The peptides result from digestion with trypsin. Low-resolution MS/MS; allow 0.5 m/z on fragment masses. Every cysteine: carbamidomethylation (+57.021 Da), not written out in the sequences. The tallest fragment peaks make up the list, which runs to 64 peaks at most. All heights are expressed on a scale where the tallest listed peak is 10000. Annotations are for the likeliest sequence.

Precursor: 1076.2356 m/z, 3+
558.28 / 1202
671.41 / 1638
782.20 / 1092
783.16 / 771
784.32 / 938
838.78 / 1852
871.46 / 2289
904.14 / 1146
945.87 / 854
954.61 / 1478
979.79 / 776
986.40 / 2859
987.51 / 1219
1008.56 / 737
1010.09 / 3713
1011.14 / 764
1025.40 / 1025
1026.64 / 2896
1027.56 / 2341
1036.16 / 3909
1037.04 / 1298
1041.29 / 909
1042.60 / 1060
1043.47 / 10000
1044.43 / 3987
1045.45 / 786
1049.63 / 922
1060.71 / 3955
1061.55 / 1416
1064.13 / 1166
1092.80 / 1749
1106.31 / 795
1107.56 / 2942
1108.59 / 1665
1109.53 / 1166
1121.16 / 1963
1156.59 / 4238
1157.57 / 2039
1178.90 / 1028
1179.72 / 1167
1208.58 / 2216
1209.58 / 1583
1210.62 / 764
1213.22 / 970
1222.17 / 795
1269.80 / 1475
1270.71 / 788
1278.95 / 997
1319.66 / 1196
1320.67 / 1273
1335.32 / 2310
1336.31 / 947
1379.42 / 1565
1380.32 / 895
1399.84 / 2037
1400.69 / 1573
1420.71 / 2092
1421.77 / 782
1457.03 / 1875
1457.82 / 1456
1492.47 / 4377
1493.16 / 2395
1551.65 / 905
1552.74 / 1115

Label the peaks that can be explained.
558.28  y(5)
671.41  y(6)
784.32  y(7)
871.46  y(8)
986.40  y(9)
1043.47  y(10)
1156.59  y(11)
1319.66  y(12)
1420.71  y(13)
1551.65  y(14)
1010.09  y(18) 2+
1060.71  y(19) 2+
1379.42  y(25) 2+
1107.56  b(10)
1208.58  b(11)
782.20  b(14) 2+
904.14  b(16) 2+
954.61  b(17) 2+
1036.16  b(18) 2+
1092.80  b(19) 2+
1121.16  b(20) 2+
1178.90  b(21) 2+
1222.17  b(22) 2+
1278.95  b(23) 2+
1335.32  b(24) 2+
1399.84  b(25) 2+
1457.03  b(26) 2+
1492.47  b(27) 2+
1213.22  b(22)-H2O 2+
1269.80  b(23)-H2O 2+
987.51  y(9) iso1
1044.43  y(10) iso1
1108.59  b(10) iso1
1157.57  y(11) iso1
1209.58  b(11) iso1
1421.77  y(13) iso1

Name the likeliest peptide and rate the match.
{"VKLEPGQEIITPEQIMTYLGDSILENAPK": "99%"}

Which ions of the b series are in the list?
b10, b11, b14, b16, b17, b18, b19, b20, b21, b22, b23, b24, b25, b26 and b27.